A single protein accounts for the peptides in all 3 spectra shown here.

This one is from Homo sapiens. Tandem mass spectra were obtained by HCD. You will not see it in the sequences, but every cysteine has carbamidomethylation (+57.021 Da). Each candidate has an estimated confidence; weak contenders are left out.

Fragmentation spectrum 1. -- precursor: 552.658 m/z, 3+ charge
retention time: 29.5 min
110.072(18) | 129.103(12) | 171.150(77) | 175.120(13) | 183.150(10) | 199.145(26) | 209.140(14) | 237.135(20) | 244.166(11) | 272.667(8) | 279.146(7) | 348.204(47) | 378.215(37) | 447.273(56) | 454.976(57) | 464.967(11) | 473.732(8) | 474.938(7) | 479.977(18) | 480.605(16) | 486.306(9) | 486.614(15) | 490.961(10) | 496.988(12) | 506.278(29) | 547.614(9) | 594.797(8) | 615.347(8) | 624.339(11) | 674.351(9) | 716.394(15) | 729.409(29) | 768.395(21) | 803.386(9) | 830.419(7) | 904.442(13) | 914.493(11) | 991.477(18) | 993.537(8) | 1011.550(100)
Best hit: VVPIHVPPTTENKPK
Reliability: 99%
Marked peaks: y2 = 244.166, y4 = 486.306, y5 = 615.347, y6 = 716.394, y8 = 914.493, y9 = 1011.550, y9++ = 506.278, y11++ = 624.339, y13++ = 729.409, b2 = 199.145, y1-H2O = 129.103, y9-H2O = 993.537, a2 = 171.150, int(HV-CO) = 209.140, int(HV) = 237.135, int(PIH) = 348.204, int(VPIH) = 447.273, H immonium = 110.072

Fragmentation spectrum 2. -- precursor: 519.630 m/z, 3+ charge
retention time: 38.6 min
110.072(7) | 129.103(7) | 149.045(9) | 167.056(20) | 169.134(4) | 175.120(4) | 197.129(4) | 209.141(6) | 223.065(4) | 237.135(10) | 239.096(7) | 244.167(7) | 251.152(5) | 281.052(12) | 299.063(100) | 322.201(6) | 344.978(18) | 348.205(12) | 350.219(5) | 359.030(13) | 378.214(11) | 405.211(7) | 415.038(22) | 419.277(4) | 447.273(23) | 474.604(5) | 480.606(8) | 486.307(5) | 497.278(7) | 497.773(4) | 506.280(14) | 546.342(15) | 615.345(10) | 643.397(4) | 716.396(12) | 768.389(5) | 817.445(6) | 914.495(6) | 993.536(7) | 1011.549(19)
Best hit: VPIHVPPTTENKPK
Reliability: 90%
Marked peaks: y2 = 244.167, y4 = 486.307, y5 = 615.345, y6 = 716.396, y7 = 817.445, y8 = 914.495, y9 = 1011.549, y9++ = 506.280, b2 = 197.129, b4 = 447.273, b5 = 546.342, b6 = 643.397, b6++ = 322.201, y1-H2O = 129.103, y9-H2O = 993.536, y9-H2O++ = 497.278, a2 = 169.134, a4 = 419.277, int(PIH) = 348.205, int(IHV) = 350.219, H immonium = 110.072

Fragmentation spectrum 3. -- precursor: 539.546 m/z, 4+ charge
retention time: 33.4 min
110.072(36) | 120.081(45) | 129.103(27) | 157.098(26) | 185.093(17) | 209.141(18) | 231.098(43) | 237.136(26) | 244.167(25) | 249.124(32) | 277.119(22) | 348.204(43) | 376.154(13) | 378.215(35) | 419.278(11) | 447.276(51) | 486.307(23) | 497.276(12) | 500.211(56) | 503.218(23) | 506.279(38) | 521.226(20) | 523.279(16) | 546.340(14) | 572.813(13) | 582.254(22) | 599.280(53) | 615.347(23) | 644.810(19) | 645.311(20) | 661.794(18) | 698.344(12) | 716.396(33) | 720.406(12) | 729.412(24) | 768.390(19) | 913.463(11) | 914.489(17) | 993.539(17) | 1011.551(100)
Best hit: SPSNNVVPIHVPPTTENKPK
Reliability: 99%
Marked peaks: y2 = 244.167, y4 = 486.307, y5 = 615.347, y6 = 716.396, y8 = 914.489, y9 = 1011.551, y9++ = 506.279, y13++ = 729.412, b2 = 185.093, b5 = 500.211, b6 = 599.280, b7 = 698.344, b10++ = 523.279, b11++ = 572.813, y1-H2O = 129.103, y9-H2O = 993.539, y9-H2O++ = 497.276, y13-H2O++ = 720.406, b6-NH3 = 582.254, a2 = 157.098, int(HV-CO) = 209.141, int(TE) = 231.098, int(HV) = 237.136, int(PIH) = 348.204, int(VPIH) = 447.276, H immonium = 110.072

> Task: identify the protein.
Ras-related protein Rab-11A (RAB11A, P62491).

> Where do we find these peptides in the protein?
SPSNNVVPIHVPPTTENKPK (190-209), VVPIHVPPTTENKPK (195-209), VPIHVPPTTENKPK (196-209).

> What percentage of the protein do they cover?
Covered residues: 20/216 (9%).